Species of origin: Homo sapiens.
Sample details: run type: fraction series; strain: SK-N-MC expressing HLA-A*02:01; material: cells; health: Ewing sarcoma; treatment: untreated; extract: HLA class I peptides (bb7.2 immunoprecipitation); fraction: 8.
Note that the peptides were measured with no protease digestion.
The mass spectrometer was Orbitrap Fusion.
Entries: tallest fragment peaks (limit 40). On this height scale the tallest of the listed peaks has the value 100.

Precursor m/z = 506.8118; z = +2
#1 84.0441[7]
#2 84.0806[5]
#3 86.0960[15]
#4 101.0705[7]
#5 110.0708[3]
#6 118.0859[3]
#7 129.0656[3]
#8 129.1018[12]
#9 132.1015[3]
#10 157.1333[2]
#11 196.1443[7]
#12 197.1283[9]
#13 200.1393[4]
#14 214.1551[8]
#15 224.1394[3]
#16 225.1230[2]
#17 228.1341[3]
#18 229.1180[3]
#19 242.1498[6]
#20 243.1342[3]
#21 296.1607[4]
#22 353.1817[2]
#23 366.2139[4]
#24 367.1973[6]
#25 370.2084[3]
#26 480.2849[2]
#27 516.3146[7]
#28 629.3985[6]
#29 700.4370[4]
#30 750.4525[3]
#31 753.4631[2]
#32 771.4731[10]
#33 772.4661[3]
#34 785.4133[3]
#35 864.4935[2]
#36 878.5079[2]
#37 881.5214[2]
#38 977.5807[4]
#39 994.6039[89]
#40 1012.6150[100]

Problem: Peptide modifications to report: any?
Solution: None.

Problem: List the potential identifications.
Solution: QLAALKQQL
Certainty: 99%

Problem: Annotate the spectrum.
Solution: p (1012.6150), L/I immonium (86.0960), y_7 (771.4731), a_2 (214.1551), Q-NH3 immonium (84.0441), y_4 (516.3146), a_1 (101.0705), b_2 (242.1498), y_5 (629.3985), b_4-NH3 (367.1973), K-NH3 immonium (84.0806), y_6 (700.4370), b_4-H2O (366.2139), b_3-NH3 (296.1607), b_2-H2O (224.1394), y_3-H2O (370.2084), y_2-NH3 (243.1342), y_1 (132.1015), b_5-NH3 (480.2849), b_2-NH3 (225.1230), b_7 (753.4631), b_8-NH3 (864.4935), b_8 (881.5214)

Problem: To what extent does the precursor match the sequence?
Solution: Error +1.3 ppm vs. calculated m/z 506.8111.